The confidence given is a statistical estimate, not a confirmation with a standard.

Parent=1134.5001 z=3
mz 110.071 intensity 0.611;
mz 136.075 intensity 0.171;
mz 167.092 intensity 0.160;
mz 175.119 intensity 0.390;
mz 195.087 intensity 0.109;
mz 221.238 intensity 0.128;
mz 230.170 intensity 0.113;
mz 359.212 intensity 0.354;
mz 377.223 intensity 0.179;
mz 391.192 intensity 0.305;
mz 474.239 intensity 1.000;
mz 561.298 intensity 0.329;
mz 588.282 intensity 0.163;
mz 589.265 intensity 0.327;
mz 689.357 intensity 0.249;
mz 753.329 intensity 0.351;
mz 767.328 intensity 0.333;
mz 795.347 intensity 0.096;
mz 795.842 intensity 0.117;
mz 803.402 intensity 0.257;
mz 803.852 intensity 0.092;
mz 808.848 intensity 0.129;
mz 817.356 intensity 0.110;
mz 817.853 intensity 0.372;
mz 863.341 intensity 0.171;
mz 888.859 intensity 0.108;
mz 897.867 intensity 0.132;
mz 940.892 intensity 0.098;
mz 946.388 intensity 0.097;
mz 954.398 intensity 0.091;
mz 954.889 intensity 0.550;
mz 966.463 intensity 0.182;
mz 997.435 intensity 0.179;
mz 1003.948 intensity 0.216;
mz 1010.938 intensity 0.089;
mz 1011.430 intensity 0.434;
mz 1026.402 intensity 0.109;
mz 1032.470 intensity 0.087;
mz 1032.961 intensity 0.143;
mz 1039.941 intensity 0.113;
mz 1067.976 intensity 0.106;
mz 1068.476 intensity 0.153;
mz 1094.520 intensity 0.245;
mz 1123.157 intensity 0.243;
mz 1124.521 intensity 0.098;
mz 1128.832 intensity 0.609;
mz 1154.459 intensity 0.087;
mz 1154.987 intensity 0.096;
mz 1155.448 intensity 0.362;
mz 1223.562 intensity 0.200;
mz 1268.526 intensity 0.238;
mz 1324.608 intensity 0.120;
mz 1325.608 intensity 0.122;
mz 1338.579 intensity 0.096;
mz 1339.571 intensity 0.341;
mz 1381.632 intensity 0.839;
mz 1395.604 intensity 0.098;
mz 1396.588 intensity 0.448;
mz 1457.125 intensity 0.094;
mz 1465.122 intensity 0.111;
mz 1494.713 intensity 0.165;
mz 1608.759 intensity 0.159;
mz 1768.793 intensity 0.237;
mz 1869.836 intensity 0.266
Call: [TMT6plex]-ENDC[Carbamidomethyl]NYELAGHTC[Carbamidomethyl]NIGTEQYNQGLSER
Estimated confidence: confident, 99%
Modifications: a TMT 6/10/11-plex tag on the N-terminus, carbamidomethylation on C4 and carbamidomethylation on C13 | Chemical formula: C136[13C]4H214N41[15N]O53S2 | Error: -3.0 ppm | Taxon: Oceanidesulfovibrio marinus
Peak labels:
m/z 1381.632: y(12)
m/z 110.071: Imm-H
m/z 1128.832: precursor-NH3+++
m/z 175.119: y(1)
m/z 359.212: b(1)
m/z 561.298: y(5)
m/z 391.192: y(3)
m/z 1869.836: y(16)
m/z 803.402: y(7)
m/z 689.357: y(6)
m/z 1094.520: y(9)
m/z 1768.793: y(15)
m/z 1003.948: y(17)++
m/z 1223.562: y(10)
m/z 966.463: y(8)
m/z 136.075: Imm-Y
m/z 1494.713: y(13)
m/z 588.282: b(3)
m/z 167.092: internal GH-CO
m/z 1608.759: y(14)
m/z 1068.476: y(19)++ iso1
m/z 808.848: b(12)-NH3++
m/z 1325.608: y(11) iso1
m/z 1324.608: y(11)
m/z 230.170: cleaved tag
m/z 1465.122: y(25)++
m/z 817.356: b(12)++
m/z 195.087: internal GH
m/z 888.859: b(13)-NH3++
m/z 1067.976: y(19)++
m/z 1124.521: y(20)++
m/z 1395.604: b(10)
m/z 1338.579: b(9)
m/z 954.398: b(14)++
m/z 1010.938: b(15)++
m/z 1154.459: b(7)
m/z 1032.470: y(18)++

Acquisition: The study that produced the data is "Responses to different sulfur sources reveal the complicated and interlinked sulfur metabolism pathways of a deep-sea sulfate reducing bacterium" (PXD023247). The sample comes from Oceanidesulfovibrio marinus. Sample details: run type: fraction series; strain: CS1; material: cells. The protein sample was treated with trypsin for digestion. Fragmentation: HCD; instrument: Q Exactive Plus.